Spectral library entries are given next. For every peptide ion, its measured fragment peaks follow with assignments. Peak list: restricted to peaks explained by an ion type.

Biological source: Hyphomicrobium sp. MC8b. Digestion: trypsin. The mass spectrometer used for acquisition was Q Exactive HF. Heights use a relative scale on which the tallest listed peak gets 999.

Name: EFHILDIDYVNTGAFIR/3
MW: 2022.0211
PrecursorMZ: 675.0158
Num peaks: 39
158.09 77 y1-NH3
175.12 486 y1
201.12 415 internal-LD-CO
216.10 118 internal-NT
223.15 98 internal-HI-CO
229.12 335 internal-LD
230.12 78 internal-TGA
251.15 113 internal-HI
271.18 92 y2-NH3
273.12 62 internal-NTG
276.13 83 internal-GAF
285.13 58 internal-FH
288.20 114 y2
342.20 58 internal-ILD
396.17 430 b3-H2O
398.22 56 internal-FHI
414.18 905 b3
418.25 86 y3-NH3
435.27 159 y3
479.26 87 internal-HILD
499.27 93 a4
506.31 131 y4
509.25 164 b4-H2O
527.26 350 b4
563.33 564 y5
622.34 100 b5-H2O
640.34 173 b5
664.38 405 y6
737.36 251 b6-H2O
755.37 331 b6
760.41 237 y7-H2O
761.40 384 y7-NH3
778.42 999 y7
860.46 117 y8-NH3
868.46 125 b7
877.49 167 y8
965.47 164 b8-H2O
983.48 484 b8
1146.55 115 b9
Estimated confidence: 99%

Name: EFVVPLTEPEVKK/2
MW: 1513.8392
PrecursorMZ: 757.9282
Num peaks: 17
120.08 42 immonium F
129.10 266 y1-H2O
130.09 38 y1-NH3
147.11 49 y1
183.15 178 internal-PL-CO
211.14 52 internal-PL
227.10 107 internal-EP
249.12 412 a2
259.11 175 b2-H2O
275.21 45 y2
277.12 999 b2
358.17 162 b3-H2O
376.19 339 b3
520.80 35 y9 2+
830.46 146 y7
1040.60 952 y9
1139.67 112 y10
Estimated confidence: 99%

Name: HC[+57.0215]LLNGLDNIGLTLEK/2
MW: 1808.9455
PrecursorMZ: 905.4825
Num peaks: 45
129.10 548 y1-H2O
130.09 138 y1-NH3
147.11 255 y1
171.11 53 internal-GL
187.14 137 internal-LT-CO
199.18 275 internal-LL-CO
215.14 167 internal-LT
227.18 435 internal-LL
243.14 52 internal-LE
246.13 270 internal-C[+57.0215]L-CO
254.15 56 internal-GLT-H2O
258.15 320 y2-H2O
270.10 121 a2
272.16 59 internal-GLT
274.12 231 internal-C[+57.0215]L
276.16 179 y2
298.10 999 b2
389.24 159 y3
393.17 405 b3-H2O
411.18 321 b3
490.29 305 y4
496.27 115 a4
524.26 207 b4
595.79 46 b11-NH3 2+
638.31 116 b5
660.39 309 y6
695.33 156 b6
773.47 46 y7
808.41 139 b7
887.52 172 y8
923.45 128 b8
1002.54 63 y9
1020.45 45 b9-NH3
1037.49 271 b9
1122.56 64 a10
1150.55 115 b10
1172.65 179 y11
1207.59 184 b11
1269.66 55 y12-NH3
1286.70 192 y12
1320.69 48 b12
1399.76 47 y13
1400.77 50 y13 isotope
1404.68 57 b13-NH3
1512.85 60 y14
Estimated confidence: 99%